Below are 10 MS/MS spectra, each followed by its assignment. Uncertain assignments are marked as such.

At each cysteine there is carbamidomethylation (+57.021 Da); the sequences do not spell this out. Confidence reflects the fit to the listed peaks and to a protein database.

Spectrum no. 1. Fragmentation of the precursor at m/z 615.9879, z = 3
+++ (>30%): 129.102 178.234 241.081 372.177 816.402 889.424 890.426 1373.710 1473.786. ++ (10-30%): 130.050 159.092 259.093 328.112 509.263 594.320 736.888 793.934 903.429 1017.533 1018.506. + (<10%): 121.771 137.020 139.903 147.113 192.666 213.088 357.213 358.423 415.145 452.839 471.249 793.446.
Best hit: EEITKGIQDWNVWVK isolated at M+1
How sure: long shot, 35%
Ion assignments:
y1-H2O 129.102
y1 147.113
imm. W 159.092
b2-H2O 241.081
b2 259.093
b3 372.177
y9++ 594.320
y13++ 793.934
y12 1473.786

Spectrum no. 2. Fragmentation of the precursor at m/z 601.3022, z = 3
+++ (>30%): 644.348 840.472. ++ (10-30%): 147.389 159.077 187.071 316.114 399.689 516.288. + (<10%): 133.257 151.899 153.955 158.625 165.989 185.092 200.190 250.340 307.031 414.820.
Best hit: GEEVSQAM[Oxidation]IPVQAQAAR isolated at M+1
How sure: very likely, 90%
Molecular formula: C74H125N23O27S
Ion assignments:
a2 159.077
b2 187.071
b3 316.114
y5 516.288
y6 644.348
y8 840.472

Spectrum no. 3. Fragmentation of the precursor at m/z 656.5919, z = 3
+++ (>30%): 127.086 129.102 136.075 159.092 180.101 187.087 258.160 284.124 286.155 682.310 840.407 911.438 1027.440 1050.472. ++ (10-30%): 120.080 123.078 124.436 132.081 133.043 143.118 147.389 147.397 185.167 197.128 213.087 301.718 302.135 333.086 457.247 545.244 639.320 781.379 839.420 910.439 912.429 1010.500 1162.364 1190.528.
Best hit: VWCDGCYDMVHFGHAN
How sure: very likely, 90%
Molecular formula: C85H114N24O25S3 | Precursor error: -0.5 ppm
Ion assignments:
imm. F 120.080
imm. C(cam) 133.043
imm. Y 136.075
imm. W 159.092
a2 258.160
b2 286.155
CDG internal 333.086
y5 545.244
y6 682.310
y7 781.379
y8 912.429
y9 1027.440
y10 1190.528

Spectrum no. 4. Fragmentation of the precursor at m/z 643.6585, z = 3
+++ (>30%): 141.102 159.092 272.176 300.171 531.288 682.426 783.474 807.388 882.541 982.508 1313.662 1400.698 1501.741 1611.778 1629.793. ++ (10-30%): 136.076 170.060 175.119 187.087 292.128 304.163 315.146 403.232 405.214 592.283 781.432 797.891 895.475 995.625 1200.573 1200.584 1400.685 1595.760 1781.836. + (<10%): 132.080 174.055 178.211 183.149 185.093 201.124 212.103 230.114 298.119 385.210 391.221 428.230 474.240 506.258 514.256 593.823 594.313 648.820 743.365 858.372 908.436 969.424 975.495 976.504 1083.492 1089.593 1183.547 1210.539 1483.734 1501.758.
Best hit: IWQTSLW[Dioxidation]SNHIQVER
How sure: very likely, 90%
Molecular formula: C86H129N25O26 | Precursor error: -0.2 ppm
Ion assignments:
imm. W 159.092
y1 175.119
SL internal 201.124
QT-H2O internal 212.103
QT internal 230.114
a2 272.176
b2 300.171
y2 304.163
WQ internal 315.146
y6++ 391.221
y3 403.232
b3 428.230
y4 531.288
y9-NH3++ 592.283
y10-NH3++ 648.820
y6 781.432
y7 895.475
y14++ 908.436
y8 982.508
y9-NH3 1183.547
y9 1200.573
y10 1313.662
y11 1400.698
y12-H2O 1483.734
y12 1501.741
y13-H2O 1611.778
y13 1629.793

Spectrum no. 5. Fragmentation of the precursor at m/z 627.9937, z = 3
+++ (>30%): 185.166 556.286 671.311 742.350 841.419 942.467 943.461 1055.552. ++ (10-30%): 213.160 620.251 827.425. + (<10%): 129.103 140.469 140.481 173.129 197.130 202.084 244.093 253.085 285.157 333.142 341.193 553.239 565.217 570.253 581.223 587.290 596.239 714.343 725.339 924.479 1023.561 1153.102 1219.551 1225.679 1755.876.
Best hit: IVSNENGIITVAN[Deamidated]SQGHK
How sure: near certain, 98%
Molecular formula: C79H132N24O29 | Precursor error: +0.0 ppm
Ion assignments:
y1-H2O 129.103
a2 185.166
SN internal 202.084
b2 213.160
NE internal 244.093
NGI internal 285.157
y3 341.193
y5 556.286
y6 671.311
b7 714.343
y7 742.350
b8 827.425
y8 841.419
y9 942.467
b10-H2O 1023.561
y10 1055.552

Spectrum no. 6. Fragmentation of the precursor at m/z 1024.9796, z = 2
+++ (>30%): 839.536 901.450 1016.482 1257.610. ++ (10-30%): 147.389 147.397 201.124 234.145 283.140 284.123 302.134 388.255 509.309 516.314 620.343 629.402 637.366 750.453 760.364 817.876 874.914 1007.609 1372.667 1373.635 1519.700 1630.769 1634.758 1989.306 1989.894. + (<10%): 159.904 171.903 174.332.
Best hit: VSDIDFDQIDNRPDGQSK
How sure: very likely, 90%
Molecular formula: C85H133N25O34 | Precursor error: -0.0 ppm | Taxon: Trichoplusia ni
Ion assignments:
y2 234.145
b3-H2O 284.123
b3 302.134
y13++ 760.364
y14++ 817.876
y8 901.450
y9 1016.482
y11 1257.610
y12 1372.667
y13 1519.700
y14 1634.758

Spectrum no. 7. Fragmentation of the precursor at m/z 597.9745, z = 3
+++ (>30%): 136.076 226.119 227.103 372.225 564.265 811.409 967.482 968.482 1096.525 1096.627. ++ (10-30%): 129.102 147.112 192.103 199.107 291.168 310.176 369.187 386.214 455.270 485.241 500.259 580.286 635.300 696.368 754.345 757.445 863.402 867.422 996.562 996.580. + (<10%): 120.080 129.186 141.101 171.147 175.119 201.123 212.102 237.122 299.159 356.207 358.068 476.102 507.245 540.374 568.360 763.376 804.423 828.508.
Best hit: YVAQEYLIDVPNPNR isolated at M+1
How sure: near certain, 99%
Molecular formula: C81H123N21O25 | Taxon: Trichoplusia ni
Ion assignments:
imm. Y 136.076
y1 175.119
y5++ 299.159
y3-NH3 369.187
y3 386.214
y4 500.259
y5-NH3 580.286
y6 696.368
b6 754.345
y7 811.409
b7 867.422

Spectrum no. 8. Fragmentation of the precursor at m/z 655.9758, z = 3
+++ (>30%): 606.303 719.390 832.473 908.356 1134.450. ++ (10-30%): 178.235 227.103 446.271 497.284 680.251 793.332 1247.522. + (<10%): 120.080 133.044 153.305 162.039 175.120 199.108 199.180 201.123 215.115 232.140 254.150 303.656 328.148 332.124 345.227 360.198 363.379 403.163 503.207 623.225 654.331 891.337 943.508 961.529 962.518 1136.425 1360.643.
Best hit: CIDN[Ammonia-loss]HGLDPELLCTLGR
How sure: likely, 70%
Ion assignments:
a1 133.044
y1 175.120
PE-CO internal 199.108
y2-NH3 215.115
PE internal 227.103
y2 232.140
y5++ 303.656
y3 345.227
y6++ 360.198
y4 446.271
b9++ 503.207
y5 606.303
b5 623.225
b6 680.251
y6 719.390
b7 793.332
y7 832.473
b8-NH3 891.337
b8 908.356
y8-H2O 943.508
y8 961.529
b10 1134.450
b11 1247.522
b12 1360.643

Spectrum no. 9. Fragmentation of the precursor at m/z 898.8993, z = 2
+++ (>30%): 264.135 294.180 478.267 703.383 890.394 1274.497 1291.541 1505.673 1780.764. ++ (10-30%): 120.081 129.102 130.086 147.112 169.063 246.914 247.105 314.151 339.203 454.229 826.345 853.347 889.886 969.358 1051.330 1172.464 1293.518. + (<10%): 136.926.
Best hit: QYGGGPGVDMTSFPSFK plus a sodium ion in place of a proton (+21.982 Da), site not determined
How sure: toss-up, 40%
Ion assignments:
imm. F 120.081
y1-H2O 129.102
y1-NH3 130.086
y1 147.112
a2 264.135
y2 294.180
y4 478.267
b9 853.347
precursor-H2O++ 889.886
precursor-NH3++ 890.394
b12 1172.464
y15 1505.673

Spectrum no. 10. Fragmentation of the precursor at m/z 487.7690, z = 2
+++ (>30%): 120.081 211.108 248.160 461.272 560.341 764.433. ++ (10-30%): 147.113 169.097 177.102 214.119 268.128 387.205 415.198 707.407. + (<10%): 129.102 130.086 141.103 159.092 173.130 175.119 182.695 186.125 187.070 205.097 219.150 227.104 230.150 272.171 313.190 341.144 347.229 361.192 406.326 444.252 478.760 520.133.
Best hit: LN[Ammonia-loss]GFVNVTK
How sure: likely, 75%
Ion assignments:
imm. F 120.081
y1-H2O 129.102
y1-NH3 130.086
y1 147.113
GF-CO internal 177.102
VN-CO internal 186.125
GF internal 205.097
b2 211.108
VN internal 214.119
y2-H2O 230.150
y2 248.160
b3 268.128
y3 347.229
a4 387.205
b4 415.198
y4 461.272
precursor-H2O++ 478.760
y5 560.341
y6 707.407
y7 764.433

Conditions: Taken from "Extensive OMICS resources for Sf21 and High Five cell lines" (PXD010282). The study covers Spodoptera frugiperda and Trichoplusia ni. The digestion used trypsin. Where isotope peaks gave a fragment's charge, it was converted to its singly charged m/z.